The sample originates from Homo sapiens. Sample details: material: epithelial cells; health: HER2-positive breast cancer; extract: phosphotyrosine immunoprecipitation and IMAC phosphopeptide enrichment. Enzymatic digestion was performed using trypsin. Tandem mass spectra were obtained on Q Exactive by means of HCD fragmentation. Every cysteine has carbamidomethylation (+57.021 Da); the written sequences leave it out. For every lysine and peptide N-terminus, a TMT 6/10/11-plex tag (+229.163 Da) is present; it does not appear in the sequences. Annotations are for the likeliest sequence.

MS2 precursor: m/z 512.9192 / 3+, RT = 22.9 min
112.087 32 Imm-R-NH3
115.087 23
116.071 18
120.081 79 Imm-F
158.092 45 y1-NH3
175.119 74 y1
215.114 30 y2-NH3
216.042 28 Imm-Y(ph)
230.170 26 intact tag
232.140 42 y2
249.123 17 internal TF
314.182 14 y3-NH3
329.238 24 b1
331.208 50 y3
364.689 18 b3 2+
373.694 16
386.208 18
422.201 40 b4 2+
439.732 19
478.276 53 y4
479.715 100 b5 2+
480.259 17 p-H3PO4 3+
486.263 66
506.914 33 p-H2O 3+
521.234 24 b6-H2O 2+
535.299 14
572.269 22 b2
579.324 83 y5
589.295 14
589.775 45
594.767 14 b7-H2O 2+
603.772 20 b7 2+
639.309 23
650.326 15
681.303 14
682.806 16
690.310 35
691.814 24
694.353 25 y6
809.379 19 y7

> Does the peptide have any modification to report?
Yes, the peptide has phosphorylation on Y2.

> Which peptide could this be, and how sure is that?
VY[Phospho]RDDTFVGR
Assignment confidence: confident, 99%

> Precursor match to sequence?
The calculated m/z comes out at 512.9185, for an error of +1.4 ppm.

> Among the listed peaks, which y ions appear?
y1, y2, y3, y4, y5, y6 and y7.

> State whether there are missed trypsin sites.
The chain stayed uncut after R3, which makes 1.